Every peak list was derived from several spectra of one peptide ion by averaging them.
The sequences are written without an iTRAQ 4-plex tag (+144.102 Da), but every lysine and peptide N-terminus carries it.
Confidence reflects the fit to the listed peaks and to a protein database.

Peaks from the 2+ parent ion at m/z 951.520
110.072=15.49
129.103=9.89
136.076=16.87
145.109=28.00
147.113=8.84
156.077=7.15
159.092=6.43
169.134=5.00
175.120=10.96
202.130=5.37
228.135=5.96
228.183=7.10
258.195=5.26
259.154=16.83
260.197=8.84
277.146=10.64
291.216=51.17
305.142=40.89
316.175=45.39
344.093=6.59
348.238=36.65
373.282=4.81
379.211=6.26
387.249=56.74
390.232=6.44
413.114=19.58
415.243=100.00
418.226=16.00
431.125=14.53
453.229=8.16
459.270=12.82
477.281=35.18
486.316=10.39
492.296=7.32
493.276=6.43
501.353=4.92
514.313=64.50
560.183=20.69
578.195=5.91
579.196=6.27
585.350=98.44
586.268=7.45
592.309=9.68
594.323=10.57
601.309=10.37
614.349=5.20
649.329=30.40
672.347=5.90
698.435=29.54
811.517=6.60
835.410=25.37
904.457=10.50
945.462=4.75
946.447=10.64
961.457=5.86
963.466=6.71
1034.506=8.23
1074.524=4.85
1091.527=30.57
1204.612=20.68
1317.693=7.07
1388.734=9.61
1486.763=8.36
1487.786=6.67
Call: GNVVAILGAQWGDEGK
Confidence in the match: almost certain
Elemental formula: C79[13C]6H136N22[15N]2O25 | Calculated monoisotopic mass: 1901.0250 Da | Intensity explained: 66% | Taxon: Plasmodium falciparum | Order not shown by the fragments: none
Identified fragments: 145.109 intact tag | 159.092 Imm-W | 202.130 b1 | 291.216 y1 | 316.175 b2 | 348.238 y2 | 387.249 a3 | 415.243 b3 | 459.270 y3-18 | 477.281 y3 | 486.316 a4 | 514.313 b4 | 585.350 b5 | 592.309 y4 | 649.329 y5 | 698.435 b6 | 811.517 b7 | 835.410 y6 | 945.462 y7-18 | 946.447 y7-17 | 963.466 y7 | 1034.506 y8 | 1091.527 y9 | 1204.612 y10 | 1317.693 y11 | 1388.734 y12

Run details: The sample material stems from Plasmodium falciparum. Peptide fragmentation: HCD.